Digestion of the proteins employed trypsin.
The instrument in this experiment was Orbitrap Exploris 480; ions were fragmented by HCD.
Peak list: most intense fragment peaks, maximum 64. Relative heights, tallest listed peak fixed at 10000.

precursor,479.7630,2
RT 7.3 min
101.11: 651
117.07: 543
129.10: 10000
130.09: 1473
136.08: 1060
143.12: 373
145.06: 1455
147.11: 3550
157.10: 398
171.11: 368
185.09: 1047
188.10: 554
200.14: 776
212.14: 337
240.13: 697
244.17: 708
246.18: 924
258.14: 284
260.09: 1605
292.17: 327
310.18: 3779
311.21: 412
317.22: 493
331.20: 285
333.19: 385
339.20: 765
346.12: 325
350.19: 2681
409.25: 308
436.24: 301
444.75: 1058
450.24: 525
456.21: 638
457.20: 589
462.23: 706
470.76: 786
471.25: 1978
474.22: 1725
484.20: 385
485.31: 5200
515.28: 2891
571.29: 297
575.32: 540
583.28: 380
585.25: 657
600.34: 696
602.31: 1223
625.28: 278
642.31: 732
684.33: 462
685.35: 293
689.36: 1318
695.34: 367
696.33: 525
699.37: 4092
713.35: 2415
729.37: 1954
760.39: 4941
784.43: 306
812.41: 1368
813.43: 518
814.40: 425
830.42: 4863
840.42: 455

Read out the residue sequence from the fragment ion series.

The precursor ion at m/z 479.7630 carries charge 2+, so its neutral mass is 957.511 Da.

Stepping through the y ions from the C-terminus, beginning from water plus a proton (19.018):
y1 147.11: +128.09 = K
y2 246.18: +99.07 = V
y3 317.22: +71.04 = A
y5 485.31: +168.09 = a gap, perhaps A + P
y6 600.34: +115.03 = D
y7 729.37: +129.03 = E
y8 830.42: +101.05 = T
MH+ exceeds the last y ion by 128.10, corresponding to K

For the b series, read from the N-terminus and start from a proton (1.007):
b? 474.22: +473.21 = a stretch that the mass alone does not identify
b? 642.31: +168.09 = a gap, perhaps A + P
b? 713.35: +71.04 = A
b? 812.41: +99.06 = V
MH+ minus water minus the last b ion: 128.10 = K

Partial sequence: KTED[168.09 Da]AVK.

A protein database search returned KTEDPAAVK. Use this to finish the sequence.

168.09 = PA (calculated 168.090)
The whole peptide comes to 957.513 Da, against 957.511 measured.

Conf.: confident, 99%
Assignments: 129.10 y1-H2O; 485.31 y5; 830.42 y8; 147.11 y1; 713.35 b7; 471.25 parent-NH3++; 729.37 y7; 474.22 b4; 130.09 y1-NH3; 812.41 b8; 246.18 y2; 470.76 parent-H2O++; 339.20 int. PAAV; 642.31 b6; 240.13 int. PAA; 600.34 y6; 101.11 a1; 456.21 b4-H2O; 457.20 b4-NH3; 317.22 y3; 212.14 b2-H2O; 346.12 int. TED; 685.35 a7; 331.20 a3; 625.28 b6-NH3
Probably co-isolated: SGDPSPSSPK/2 at m/z 479.73, with 145.06 b2; 244.17 y2; 260.09 b3; 515.28 y5; 602.31 y6; 699.37 y7; 814.40 y8